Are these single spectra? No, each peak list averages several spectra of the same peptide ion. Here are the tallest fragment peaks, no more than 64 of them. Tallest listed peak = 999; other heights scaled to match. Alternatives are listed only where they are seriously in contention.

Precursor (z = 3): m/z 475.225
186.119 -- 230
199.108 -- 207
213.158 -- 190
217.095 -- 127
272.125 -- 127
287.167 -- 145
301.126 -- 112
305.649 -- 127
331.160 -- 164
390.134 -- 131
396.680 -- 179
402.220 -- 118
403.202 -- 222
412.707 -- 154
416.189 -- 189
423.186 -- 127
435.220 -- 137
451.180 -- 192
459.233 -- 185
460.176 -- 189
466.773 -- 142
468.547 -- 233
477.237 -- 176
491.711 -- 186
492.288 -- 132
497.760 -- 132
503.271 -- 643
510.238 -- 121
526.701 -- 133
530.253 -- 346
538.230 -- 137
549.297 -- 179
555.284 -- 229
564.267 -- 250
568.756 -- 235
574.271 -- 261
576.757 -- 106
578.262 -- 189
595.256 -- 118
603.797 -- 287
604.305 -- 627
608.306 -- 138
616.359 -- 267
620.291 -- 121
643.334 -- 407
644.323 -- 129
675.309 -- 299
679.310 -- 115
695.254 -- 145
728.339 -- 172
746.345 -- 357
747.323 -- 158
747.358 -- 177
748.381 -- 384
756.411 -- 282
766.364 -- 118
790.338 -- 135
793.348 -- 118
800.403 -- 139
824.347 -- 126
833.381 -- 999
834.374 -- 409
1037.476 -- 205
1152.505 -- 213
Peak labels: 272.125 = int(VDG), 459.233 = y3, 510.238 = y9-H2O++, 574.271 = y4, 576.757 = y10++, 675.309 = y5, 728.339 = y6-H2O, 746.345 = y6, 747.358 = y6 isotope, 833.381 = y7, 834.374 = y7 isotope, 1037.476 = y9, 1152.505 = y10
Putative IDs:
1. ATVDGFSATDFHR: 0.99
Modifications: none; Formula: C62H90N18O21; Cleavages seen: 7 of 12

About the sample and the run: The sample comes from Zea mays. Fragmentation by CID.